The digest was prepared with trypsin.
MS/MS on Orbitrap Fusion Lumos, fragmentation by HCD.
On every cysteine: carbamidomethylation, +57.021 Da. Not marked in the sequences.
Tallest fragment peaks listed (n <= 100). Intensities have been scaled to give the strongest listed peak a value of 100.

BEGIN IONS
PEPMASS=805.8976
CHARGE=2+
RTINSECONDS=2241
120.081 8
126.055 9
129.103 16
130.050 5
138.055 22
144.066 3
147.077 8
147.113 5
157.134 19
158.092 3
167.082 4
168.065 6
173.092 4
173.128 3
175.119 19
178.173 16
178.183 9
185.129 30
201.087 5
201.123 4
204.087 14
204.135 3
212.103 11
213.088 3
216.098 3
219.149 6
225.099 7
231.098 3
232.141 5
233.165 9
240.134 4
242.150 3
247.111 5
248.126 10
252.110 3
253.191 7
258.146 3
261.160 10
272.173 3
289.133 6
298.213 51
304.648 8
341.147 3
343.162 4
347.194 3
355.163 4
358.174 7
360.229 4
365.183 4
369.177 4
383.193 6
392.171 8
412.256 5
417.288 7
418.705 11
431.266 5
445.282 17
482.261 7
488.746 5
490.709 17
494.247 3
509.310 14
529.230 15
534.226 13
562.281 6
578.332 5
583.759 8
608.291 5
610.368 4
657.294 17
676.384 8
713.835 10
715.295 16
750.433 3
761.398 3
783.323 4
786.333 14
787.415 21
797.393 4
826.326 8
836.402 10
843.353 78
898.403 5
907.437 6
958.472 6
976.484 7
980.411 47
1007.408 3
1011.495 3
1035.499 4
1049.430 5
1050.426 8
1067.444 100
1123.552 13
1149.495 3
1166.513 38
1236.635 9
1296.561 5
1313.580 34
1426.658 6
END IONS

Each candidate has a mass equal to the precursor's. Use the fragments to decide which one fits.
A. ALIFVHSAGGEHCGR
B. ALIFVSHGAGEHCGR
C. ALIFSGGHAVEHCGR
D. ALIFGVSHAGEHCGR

Choose B, ALIFVSHGAGEHCGR. The number of matched b and y ions is 17 for A, 20 for B, 13 for C and 15 for D.

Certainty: confident
Labelled peaks:
mz,ion
120.081,immonium F
157.134,a2
158.092,y1-NH3
175.119,y1
185.129,b2
225.099,internal SH
232.141,y2
233.165,internal IF-CO
261.160,internal IF
298.213,b3
360.229,internal IFV
392.171,y3
417.288,a4
445.282,b4
490.709,y9++
529.230,y4
534.226,y10++
583.759,y11++
657.294,y12++
713.835,y13++
715.295,y6
750.433,b7-H2O
786.333,y7
826.326,y8-NH3
843.353,y8
980.411,y9
1049.430,y10-H2O
1050.426,y10-NH3
1067.444,y10
1149.495,y11-NH3
1166.513,y11
1296.561,y12-NH3
1313.580,y12
1426.658,y13